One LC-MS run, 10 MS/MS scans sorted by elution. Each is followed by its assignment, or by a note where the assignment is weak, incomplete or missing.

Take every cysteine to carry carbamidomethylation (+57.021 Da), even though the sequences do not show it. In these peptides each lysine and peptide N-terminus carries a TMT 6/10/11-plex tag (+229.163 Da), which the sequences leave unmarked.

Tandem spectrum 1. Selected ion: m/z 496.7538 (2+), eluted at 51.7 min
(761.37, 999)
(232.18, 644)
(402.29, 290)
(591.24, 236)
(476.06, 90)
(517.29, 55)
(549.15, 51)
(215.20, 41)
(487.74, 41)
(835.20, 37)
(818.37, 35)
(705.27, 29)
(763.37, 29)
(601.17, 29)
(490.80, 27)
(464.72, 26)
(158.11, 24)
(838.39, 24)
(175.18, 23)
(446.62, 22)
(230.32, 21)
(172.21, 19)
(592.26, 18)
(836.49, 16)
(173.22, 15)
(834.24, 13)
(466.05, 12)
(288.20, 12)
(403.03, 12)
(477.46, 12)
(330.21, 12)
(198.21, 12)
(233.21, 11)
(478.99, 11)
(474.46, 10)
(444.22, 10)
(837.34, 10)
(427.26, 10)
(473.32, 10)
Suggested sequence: GDFPDGR, probability 60%
Fragment assignments: y1 at 175.18, y2 at 232.18, y5 at 591.24, b2 at 402.29, b3 at 549.15, b5 at 761.37, b6 at 818.37, y1-NH3 at 158.11, y2-NH3 at 215.20, precursor-H2O++ at 487.74, y5 isotope at 592.26

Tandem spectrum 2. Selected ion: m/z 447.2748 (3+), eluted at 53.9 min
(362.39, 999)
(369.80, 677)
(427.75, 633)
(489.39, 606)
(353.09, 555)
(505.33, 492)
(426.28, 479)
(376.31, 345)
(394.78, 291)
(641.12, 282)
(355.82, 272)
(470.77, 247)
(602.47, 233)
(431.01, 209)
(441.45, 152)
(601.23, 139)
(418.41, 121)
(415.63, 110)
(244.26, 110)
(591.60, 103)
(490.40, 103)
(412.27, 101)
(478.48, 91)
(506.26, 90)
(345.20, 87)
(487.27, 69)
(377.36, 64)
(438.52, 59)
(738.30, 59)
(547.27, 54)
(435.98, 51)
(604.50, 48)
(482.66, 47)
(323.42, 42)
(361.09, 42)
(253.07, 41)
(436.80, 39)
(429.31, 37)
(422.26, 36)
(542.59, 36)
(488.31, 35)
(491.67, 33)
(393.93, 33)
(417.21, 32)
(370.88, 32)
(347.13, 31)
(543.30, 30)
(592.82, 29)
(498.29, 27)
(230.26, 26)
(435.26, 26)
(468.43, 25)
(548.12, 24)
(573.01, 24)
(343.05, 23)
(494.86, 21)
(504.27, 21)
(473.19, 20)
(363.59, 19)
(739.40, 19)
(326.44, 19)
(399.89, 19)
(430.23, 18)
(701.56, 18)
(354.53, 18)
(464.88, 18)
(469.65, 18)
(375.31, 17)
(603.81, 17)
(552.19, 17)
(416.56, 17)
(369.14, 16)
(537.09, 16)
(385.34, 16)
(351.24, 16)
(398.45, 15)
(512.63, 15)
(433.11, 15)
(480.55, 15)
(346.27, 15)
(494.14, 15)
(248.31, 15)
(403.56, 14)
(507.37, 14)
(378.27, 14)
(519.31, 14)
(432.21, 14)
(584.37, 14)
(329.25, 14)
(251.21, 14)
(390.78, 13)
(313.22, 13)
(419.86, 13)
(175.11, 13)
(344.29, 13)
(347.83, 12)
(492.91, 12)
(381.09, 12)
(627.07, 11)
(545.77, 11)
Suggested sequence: DQQHLLK, probability 75%
Fragment assignments: y1 at 376.31, y2 at 489.39, y3 at 602.47, y6++ at 498.29, b1 at 345.20, b2 at 473.19, b3 at 601.23, b4 at 738.30, b4++ at 369.80, b5++ at 426.28, precursor-H2O+++ at 441.45, y1 isotope at 377.36, y2 isotope at 490.40, b4 isotope at 739.40

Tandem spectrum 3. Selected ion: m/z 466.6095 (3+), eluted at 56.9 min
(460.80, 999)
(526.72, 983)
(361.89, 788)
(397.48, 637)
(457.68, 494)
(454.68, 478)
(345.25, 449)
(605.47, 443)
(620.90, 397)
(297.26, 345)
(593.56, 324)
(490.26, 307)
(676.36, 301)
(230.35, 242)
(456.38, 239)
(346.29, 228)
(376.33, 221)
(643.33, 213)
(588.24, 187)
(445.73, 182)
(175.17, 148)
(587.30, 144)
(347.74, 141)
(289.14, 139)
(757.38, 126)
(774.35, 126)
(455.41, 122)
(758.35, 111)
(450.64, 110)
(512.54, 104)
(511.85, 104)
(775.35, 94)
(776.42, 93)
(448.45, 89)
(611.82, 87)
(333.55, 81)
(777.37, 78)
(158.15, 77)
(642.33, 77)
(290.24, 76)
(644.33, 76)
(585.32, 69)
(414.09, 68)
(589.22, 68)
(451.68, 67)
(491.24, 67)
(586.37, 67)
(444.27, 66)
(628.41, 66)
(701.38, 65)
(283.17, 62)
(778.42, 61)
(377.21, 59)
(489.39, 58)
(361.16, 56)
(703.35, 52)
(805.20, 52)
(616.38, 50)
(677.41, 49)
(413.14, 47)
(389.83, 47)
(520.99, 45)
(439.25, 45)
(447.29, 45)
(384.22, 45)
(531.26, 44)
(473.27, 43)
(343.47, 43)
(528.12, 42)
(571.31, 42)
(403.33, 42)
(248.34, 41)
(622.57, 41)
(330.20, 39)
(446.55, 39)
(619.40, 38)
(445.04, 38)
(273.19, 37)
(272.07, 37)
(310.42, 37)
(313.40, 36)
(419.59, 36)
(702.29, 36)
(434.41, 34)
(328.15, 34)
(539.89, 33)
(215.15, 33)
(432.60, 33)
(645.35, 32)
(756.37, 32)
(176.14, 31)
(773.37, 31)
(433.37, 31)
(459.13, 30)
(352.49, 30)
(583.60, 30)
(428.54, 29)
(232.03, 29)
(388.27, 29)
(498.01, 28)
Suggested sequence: LLHEADNK, probability 90%
PTMs: only the fixed ones | Chemical formula: C56[13C]8H106N14[15N]2O18 | Calculated monoisotopic mass: 1396.8080 Da | Explained intensity: 41% | Order taken from the database: L1-L2
Fragment assignments: y1 at 376.33, y2 at 490.26, y3 at 605.47, y4 at 676.36, b2 at 456.38, b3 at 593.56, b3++ at 297.26, b4++ at 361.89, b5++ at 397.48, b6++ at 454.68, b7++ at 511.85, y3-H2O at 587.30, precursor-H2O+++ at 460.80, y1 isotope at 377.21, y2 isotope at 491.24, y4 isotope at 677.41

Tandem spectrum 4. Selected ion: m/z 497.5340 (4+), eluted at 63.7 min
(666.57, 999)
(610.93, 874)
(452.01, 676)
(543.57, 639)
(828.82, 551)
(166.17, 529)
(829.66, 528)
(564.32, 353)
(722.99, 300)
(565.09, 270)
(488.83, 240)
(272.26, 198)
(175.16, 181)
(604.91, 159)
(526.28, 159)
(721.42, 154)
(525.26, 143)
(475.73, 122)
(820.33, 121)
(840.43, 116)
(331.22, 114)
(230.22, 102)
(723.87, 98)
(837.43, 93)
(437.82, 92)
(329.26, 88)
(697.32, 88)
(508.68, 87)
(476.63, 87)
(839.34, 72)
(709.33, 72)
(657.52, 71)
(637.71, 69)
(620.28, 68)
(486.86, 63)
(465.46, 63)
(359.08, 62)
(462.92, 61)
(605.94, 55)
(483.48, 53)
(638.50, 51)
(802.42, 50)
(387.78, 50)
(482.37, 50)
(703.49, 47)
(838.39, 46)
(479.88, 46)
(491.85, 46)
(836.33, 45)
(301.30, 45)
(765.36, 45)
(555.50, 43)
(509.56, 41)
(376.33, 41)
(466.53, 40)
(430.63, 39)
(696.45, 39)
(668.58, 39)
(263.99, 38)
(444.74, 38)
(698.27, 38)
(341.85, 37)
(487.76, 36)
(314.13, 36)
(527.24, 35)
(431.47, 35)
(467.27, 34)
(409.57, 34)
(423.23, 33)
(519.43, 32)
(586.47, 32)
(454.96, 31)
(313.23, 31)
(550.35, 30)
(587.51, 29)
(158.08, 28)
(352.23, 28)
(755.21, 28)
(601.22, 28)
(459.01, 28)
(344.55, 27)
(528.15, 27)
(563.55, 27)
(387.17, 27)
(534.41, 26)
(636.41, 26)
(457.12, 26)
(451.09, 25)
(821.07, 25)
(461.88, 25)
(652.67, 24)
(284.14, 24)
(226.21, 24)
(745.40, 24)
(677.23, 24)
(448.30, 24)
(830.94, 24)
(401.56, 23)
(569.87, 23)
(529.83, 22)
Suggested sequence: EKGEPQFGLPDRR, probability 98%
PTMs: only the fixed ones | Chemical formula: C82[13C]8H145N23[15N]2O25 | Calculated monoisotopic mass: 1986.1053 Da | Explained intensity: 46% | Order taken from the database: E1-E4, P5-Q6, F7-G8, P10-D11
Fragment assignments: y1 at 175.16, y2 at 331.22, y2++ at 166.17, y4++ at 272.26, b4++ at 452.01, b6++ at 564.32, b8++ at 666.57, b9++ at 722.99, b11++ at 828.82, y4-H2O at 525.26, y4-NH3 at 526.28, y9++ or y4 at 543.57, b11-H2O++ or b11-NH3++ at 820.33, y4-NH3 isotope at 527.24

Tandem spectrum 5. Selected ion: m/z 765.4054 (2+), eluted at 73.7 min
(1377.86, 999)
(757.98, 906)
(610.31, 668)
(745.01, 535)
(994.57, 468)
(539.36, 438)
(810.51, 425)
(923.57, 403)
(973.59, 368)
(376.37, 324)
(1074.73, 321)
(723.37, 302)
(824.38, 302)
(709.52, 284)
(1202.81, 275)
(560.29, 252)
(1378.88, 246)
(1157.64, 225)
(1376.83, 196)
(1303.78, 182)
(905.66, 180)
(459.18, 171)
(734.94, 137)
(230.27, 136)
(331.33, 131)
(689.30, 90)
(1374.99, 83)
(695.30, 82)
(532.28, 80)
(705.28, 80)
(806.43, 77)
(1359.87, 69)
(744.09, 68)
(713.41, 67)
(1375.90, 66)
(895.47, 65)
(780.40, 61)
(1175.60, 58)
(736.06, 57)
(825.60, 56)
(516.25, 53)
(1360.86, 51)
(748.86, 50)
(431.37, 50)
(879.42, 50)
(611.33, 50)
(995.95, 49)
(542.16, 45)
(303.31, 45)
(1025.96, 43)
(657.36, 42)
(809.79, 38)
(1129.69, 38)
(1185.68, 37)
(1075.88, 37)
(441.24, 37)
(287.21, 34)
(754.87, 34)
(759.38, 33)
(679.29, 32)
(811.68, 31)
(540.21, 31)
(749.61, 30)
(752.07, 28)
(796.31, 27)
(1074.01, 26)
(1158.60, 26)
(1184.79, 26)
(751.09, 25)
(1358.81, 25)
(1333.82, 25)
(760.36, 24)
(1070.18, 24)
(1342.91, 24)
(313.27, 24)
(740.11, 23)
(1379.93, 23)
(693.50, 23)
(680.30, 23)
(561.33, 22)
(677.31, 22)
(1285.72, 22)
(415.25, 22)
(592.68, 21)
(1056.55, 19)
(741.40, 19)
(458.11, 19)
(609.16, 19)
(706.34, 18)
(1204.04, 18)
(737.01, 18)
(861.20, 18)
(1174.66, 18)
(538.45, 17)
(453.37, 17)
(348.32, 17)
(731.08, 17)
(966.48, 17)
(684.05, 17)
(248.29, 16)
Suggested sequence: none found

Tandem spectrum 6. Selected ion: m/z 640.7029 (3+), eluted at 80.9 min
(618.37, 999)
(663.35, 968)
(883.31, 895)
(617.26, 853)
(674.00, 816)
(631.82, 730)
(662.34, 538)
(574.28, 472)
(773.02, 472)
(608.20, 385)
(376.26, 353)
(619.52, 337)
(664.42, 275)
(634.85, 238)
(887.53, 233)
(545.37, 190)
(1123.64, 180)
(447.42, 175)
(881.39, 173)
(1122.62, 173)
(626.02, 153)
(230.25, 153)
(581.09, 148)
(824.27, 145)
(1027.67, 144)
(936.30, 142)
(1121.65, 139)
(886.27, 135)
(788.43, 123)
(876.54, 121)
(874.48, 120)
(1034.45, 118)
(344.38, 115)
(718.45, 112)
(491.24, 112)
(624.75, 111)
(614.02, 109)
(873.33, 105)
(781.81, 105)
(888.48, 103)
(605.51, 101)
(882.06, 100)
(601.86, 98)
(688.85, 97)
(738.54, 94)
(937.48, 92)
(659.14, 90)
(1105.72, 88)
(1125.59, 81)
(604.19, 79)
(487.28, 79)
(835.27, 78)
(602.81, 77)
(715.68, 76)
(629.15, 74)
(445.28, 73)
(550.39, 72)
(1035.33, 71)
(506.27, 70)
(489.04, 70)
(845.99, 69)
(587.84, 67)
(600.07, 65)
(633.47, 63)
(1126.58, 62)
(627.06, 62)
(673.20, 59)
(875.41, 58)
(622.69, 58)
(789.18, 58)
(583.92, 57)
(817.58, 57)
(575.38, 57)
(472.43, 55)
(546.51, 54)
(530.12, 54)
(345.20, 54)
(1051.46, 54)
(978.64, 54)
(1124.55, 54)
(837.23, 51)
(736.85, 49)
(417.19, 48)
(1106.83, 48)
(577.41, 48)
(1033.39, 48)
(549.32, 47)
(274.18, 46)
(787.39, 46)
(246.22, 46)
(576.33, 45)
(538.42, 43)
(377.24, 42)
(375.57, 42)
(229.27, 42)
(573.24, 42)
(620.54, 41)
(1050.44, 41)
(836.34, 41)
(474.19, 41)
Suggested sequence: no confident match

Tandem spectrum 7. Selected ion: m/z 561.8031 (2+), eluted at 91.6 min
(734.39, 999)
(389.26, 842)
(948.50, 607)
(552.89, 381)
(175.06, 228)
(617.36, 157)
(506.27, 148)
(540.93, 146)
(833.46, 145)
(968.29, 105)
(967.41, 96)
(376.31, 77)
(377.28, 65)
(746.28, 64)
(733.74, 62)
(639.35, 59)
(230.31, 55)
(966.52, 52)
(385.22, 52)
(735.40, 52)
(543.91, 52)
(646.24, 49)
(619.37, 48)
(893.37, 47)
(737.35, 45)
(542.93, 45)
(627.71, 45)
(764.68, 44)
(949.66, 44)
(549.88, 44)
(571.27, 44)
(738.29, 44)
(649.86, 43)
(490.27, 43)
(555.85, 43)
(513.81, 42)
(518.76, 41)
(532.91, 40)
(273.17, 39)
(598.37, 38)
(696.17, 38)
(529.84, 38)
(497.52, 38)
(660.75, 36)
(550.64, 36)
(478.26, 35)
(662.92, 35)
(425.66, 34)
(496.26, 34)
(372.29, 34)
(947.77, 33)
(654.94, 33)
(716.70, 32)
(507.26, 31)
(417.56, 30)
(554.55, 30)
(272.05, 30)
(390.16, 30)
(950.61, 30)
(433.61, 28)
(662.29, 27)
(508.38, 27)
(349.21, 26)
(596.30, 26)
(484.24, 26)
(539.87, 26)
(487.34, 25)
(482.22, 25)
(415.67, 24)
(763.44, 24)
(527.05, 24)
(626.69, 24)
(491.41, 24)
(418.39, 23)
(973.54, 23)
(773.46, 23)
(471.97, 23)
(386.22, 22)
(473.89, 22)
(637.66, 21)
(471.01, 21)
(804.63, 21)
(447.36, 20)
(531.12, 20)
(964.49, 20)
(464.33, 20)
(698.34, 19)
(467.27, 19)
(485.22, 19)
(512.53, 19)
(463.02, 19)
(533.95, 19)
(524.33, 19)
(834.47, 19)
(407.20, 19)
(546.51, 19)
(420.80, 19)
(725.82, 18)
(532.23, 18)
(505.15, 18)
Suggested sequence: FEIDVDR, probability 90%
PTMs: only the fixed ones | Chemical formula: C47[13C]4H80N11[15N]O16 | Calculated monoisotopic mass: 1121.5920 Da | Explained intensity: 57% | Order taken from the database: none
Fragment assignments: y1 at 175.06, y3 at 389.26, y5 at 617.36, y6 at 746.28, b2 at 506.27, b3 at 619.37, b4 at 734.39, b5 at 833.46, b6 at 948.50, a1 at 349.21, a2 at 478.26, precursor-H2O++ at 552.89, y3 isotope at 390.16, b2 isotope at 507.26, b4 isotope at 735.40, b5 isotope at 834.47, b6 isotope at 949.66

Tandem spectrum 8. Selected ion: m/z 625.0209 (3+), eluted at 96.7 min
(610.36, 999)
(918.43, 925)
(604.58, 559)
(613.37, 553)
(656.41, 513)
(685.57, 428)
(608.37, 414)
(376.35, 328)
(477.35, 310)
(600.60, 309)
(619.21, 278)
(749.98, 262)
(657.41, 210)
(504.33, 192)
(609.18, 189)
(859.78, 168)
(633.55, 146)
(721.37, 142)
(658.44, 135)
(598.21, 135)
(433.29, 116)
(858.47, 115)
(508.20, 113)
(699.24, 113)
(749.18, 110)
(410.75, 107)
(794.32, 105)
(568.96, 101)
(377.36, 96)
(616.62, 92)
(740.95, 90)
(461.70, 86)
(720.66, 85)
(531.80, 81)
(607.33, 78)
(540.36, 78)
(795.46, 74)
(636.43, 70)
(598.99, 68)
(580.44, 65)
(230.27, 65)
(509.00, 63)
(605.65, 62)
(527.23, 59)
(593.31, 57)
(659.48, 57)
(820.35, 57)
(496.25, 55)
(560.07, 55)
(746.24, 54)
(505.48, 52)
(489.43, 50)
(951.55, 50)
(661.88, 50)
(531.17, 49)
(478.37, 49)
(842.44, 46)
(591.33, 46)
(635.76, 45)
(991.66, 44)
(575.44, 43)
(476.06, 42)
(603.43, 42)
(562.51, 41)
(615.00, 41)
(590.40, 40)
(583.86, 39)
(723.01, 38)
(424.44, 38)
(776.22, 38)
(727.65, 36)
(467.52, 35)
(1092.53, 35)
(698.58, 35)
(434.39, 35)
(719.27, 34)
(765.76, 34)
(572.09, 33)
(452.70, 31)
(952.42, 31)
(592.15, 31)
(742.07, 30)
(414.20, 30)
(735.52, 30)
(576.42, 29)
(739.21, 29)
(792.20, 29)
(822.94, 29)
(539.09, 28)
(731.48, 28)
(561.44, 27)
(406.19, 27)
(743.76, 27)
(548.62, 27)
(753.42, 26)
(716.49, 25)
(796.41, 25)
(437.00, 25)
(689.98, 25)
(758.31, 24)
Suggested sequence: AIIEPPTQGEMTK, probability 98%
PTMs: only the fixed ones | Chemical formula: C77[13C]8H143N17[15N]2O25S | Calculated monoisotopic mass: 1872.0432 Da | Explained intensity: 28% | Order taken from the database: A1-I2, I3-E4, P6-T7
Fragment assignments: y1 at 376.35, y2 at 477.35, y3 at 608.37, y5 at 794.32, y6++ at 461.70, b2 at 414.20, b4 at 656.41, b5 at 753.42, b7 at 951.55, b9++ at 568.96, b10++ at 633.55, b11++ at 699.24, y11-H2O++ at 721.37, precursor-H2O+++ at 619.21, y1 isotope at 377.36, y2 isotope at 478.37, y3 isotope at 609.18, b4 isotope at 657.41, b7 isotope at 952.42

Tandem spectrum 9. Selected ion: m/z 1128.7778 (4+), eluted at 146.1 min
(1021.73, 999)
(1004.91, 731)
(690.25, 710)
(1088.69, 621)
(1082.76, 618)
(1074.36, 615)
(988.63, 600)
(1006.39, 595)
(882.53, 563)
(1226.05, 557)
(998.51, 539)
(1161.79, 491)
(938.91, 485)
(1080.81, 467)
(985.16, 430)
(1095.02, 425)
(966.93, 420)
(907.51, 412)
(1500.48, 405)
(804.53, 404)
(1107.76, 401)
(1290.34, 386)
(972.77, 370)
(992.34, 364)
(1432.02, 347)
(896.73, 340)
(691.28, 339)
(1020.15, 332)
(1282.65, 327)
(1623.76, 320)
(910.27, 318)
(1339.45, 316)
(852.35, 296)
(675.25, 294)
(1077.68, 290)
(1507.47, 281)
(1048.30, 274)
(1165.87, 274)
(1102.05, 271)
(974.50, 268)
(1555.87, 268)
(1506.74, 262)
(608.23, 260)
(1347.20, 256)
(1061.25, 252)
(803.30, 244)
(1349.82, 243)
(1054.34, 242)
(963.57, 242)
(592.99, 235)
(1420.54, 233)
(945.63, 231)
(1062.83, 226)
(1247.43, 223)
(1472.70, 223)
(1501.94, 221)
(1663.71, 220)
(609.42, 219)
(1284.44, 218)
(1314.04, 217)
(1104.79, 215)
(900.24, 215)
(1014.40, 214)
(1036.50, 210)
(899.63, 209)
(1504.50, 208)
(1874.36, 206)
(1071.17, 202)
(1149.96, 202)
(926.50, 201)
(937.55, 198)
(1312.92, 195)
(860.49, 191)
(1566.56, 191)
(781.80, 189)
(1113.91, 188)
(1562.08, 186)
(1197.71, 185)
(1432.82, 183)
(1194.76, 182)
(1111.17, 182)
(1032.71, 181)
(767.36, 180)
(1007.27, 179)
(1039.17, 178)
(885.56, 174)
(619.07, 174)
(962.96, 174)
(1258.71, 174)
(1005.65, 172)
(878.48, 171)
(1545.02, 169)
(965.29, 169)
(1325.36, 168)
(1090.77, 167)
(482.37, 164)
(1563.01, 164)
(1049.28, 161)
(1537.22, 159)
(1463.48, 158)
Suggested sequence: none found

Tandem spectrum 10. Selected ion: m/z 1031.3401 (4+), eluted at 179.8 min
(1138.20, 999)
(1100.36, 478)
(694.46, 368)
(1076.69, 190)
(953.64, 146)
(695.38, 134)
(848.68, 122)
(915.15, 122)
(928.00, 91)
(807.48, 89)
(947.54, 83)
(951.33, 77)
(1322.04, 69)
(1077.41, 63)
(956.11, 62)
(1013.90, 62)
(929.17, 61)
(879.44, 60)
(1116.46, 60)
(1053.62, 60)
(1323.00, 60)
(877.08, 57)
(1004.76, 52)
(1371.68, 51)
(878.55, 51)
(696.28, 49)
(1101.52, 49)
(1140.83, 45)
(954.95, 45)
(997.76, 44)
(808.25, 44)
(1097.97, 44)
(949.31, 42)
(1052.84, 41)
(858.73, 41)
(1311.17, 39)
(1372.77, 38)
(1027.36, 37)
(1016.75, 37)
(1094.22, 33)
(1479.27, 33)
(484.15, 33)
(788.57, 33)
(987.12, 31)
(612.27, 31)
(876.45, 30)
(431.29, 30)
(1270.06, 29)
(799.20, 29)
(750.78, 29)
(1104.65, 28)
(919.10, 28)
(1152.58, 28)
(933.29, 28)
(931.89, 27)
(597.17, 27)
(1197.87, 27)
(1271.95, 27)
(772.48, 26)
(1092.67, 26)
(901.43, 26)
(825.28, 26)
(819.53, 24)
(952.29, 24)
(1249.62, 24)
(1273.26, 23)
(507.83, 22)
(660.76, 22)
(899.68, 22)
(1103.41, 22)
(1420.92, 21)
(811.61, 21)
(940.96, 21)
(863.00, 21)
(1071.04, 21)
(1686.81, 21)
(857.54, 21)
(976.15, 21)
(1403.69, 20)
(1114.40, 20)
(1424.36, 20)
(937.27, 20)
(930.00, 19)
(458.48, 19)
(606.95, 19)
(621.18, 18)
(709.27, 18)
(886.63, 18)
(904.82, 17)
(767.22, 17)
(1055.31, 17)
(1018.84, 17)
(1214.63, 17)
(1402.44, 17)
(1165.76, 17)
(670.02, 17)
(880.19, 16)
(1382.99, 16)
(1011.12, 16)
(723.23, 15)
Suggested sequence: unknown

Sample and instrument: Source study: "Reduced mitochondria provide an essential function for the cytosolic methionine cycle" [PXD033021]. Sample organism: Paratrimastix pyriformis. Differential centrifugation fractions (9 pellets plus cytosol); SP3 trypsin digestion; TMT10plex labelling; pooled and high-pH reversed-phase fractionated into 8 fractions; nanoLC on 50 cm EASY-Spray column, Orbitrap Fusion SPS-MS3. Conditions of this sample: material: cells; tmt channels: differential centrifugation subcellular fractions (LOPIT). Protease used: trypsin. Acquisition details: instrument Orbitrap Fusion, fragmentation CID. Fragment tolerance: 0.5 m/z.